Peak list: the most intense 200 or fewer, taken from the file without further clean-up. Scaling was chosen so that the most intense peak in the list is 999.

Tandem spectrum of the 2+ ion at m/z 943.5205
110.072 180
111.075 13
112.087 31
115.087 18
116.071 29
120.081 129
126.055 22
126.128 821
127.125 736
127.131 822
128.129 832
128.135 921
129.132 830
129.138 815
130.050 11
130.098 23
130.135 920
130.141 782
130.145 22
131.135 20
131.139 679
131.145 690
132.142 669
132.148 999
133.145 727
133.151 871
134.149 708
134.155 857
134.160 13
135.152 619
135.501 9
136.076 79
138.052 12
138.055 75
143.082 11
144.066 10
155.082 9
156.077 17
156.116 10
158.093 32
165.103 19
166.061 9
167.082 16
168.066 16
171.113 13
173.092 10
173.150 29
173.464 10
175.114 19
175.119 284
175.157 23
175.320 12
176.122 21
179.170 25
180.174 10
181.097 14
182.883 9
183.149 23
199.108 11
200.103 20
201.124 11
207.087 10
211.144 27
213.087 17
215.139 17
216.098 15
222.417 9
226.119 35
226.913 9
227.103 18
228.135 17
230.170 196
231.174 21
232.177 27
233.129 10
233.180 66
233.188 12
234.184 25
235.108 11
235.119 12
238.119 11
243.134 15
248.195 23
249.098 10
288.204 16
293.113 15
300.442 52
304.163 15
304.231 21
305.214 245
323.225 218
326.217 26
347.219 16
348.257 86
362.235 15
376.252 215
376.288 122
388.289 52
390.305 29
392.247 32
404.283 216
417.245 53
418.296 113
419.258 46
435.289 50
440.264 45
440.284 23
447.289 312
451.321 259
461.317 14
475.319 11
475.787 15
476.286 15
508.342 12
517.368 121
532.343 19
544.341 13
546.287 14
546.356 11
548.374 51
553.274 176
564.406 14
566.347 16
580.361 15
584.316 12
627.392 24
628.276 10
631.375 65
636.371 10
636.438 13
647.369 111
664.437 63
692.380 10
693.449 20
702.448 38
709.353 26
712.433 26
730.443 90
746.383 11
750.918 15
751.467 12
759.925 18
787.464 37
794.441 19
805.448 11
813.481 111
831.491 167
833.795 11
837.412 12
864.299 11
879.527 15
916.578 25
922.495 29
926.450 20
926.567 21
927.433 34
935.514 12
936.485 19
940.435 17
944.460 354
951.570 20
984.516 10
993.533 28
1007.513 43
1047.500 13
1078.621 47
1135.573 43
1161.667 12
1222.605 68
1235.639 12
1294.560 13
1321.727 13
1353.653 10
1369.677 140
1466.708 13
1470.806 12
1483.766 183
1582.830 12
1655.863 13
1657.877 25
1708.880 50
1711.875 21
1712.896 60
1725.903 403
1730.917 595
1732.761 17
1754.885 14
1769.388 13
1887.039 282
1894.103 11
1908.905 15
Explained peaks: {"112.087": "R-NH3 immonium", "120.081": "F immonium", "126.128": "reporter", "127.125": "reporter", "127.131": "reporter", "128.129": "reporter", "128.135": "reporter", "129.132": "reporter", "129.138": "reporter", "130.135": "reporter", "130.141": "reporter", "130.145": "reporter", "131.135": "reporter", "131.139": "reporter", "131.145": "reporter", "132.142": "reporter", "132.148": "reporter", "133.145": "reporter", "133.151": "reporter", "134.149": "reporter", "134.155": "reporter", "134.160": "reporter", "135.152": "reporter", "136.076": "Y immonium", "158.093": "y1-NH3", "175.119": "y1", "176.122": "y1 M+1", "304.163": "y2", "305.214": "whole tag", "376.288": "a1", "404.283": "b1", "417.245": "y3", "517.368": "b2", "546.287": "y4", "636.438": "a3", "664.437": "b3", "709.353": "y5", "751.467": "b4", "879.527": "b5", "936.485": "y7", "1007.513": "y8", "1078.621": "b7", "1135.573": "y9", "1222.605": "y10", "1369.677": "y11"}
Matches:
- [+304.2071]-VLFSQAQVYELER (very high)
PTMs: a TMTpro tag on the N-terminus; Monoisotopic mass: 1885.0270 Da; Matched intensity: 71%; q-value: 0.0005

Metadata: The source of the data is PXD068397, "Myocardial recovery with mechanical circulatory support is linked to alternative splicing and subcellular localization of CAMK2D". Source organism: Homo sapiens. Proteolysis was carried out with trypsin. The mass spectrometer was Q Exactive HF-X. Fragment m/z values are singly charged equivalents where a charge could be assigned, and as recorded otherwise.